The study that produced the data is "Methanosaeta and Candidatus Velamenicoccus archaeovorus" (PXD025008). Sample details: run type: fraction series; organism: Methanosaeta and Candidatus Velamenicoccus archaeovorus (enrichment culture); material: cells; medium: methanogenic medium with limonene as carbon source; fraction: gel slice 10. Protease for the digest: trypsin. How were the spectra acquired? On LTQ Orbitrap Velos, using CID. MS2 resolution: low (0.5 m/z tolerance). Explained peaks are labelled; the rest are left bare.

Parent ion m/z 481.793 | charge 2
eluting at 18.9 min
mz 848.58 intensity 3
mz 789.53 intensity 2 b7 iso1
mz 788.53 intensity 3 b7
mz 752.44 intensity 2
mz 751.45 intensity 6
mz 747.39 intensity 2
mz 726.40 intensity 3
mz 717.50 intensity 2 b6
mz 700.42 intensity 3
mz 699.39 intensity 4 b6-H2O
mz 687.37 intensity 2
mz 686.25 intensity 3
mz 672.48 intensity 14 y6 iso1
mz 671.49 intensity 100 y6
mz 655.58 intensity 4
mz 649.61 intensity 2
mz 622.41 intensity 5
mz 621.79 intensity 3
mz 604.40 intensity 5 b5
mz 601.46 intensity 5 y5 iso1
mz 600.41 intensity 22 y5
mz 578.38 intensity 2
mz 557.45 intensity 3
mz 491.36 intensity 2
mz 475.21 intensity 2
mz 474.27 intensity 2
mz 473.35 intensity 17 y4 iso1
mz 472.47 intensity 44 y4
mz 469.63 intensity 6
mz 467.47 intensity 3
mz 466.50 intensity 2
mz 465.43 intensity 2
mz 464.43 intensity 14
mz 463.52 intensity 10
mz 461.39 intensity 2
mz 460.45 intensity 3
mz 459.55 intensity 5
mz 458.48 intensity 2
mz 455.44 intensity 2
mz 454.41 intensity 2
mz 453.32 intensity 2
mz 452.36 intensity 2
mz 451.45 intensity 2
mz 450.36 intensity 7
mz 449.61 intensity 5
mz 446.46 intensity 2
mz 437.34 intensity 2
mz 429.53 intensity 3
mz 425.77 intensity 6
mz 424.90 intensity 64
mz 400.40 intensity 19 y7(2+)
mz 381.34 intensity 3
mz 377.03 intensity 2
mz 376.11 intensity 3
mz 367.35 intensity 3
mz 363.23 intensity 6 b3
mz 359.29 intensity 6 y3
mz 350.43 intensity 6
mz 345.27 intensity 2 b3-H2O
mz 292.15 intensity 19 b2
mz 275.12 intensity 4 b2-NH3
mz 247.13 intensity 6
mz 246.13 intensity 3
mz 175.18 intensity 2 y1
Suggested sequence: YKAQLLAR
How sure: 50%
Other possibilities: YKAQILAR - 50%
The sequence fits with Ile and with Leu.
Neutral mass: 961.571 Da